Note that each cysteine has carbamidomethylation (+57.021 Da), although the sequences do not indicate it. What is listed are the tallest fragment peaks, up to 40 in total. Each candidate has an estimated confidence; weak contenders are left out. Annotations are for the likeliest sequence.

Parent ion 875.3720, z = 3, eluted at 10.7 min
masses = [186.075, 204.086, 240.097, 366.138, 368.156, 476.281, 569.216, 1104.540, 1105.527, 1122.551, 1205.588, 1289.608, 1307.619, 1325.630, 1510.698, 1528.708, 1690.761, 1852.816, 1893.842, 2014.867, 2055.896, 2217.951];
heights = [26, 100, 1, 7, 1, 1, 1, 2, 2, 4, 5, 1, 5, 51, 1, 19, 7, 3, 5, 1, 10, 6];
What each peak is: no assignments
Peptide candidates: no reliable match

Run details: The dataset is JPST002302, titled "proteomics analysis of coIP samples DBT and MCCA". This sample is of Mus musculus origin. Sample conditions: treatment: anti-DBT antibody pull-down. Cleavage enzyme: trypsin. Data were collected with HCD fragmentation on Q Exactive.